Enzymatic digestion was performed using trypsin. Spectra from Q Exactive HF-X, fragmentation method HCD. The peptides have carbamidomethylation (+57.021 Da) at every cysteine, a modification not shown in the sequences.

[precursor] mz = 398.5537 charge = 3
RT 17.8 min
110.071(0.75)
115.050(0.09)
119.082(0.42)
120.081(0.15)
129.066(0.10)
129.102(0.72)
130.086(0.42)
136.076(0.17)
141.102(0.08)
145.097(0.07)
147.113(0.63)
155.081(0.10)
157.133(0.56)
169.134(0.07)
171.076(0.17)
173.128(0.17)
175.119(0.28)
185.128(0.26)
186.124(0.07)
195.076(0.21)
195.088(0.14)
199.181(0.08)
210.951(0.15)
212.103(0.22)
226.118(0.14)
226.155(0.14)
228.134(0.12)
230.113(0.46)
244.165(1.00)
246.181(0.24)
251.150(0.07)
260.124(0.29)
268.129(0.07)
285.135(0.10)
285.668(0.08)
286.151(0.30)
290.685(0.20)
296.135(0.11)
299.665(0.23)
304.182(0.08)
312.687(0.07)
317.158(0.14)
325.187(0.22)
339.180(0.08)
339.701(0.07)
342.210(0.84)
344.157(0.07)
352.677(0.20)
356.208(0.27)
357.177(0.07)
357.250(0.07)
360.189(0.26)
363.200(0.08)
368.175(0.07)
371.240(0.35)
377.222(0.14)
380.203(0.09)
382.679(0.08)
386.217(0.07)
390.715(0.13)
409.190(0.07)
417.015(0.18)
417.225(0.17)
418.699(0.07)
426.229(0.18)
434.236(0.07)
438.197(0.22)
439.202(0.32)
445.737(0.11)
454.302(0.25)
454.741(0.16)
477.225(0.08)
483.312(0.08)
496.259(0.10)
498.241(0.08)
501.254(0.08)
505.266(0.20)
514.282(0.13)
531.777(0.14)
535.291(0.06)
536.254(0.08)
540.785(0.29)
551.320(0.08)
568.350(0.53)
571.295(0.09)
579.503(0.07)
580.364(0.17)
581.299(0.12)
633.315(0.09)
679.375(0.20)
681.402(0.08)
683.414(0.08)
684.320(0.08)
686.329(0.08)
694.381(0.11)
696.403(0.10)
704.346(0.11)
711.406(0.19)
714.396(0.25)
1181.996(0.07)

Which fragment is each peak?
110.07: Imm-H | 129.10: y1-H2O | 130.09: y1-NH3 | 147.11: y1 | 157.13: a2 | 185.13: b2 | 246.18: y2 | 296.14: internal TGH | 325.19: b4-H2O | 368.18: internal VHM | 377.22: y3 | 417.23: y7-H2O 2+ | 426.23: y7 2+ | 445.74: y8-H2O 2+ | 454.74: y8 2+ | 496.26: y9-H2O 2+ | 505.27: y9 2+ | 514.28: y4 | 531.78: y10-H2O 2+ | 540.79: y10 2+ | 581.30: b6 | 714.40: y6

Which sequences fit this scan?
LATGHTVHMVK
Assignment confidence: very strong
Alternative assignments: n/a
Probably mixed in: TQNPLPK/2 at m/z 399.23, with 230.11: b2 | 244.17: y2 | 344.16: b3 | 357.25: y3 | 454.30: y4 | 696.40: y6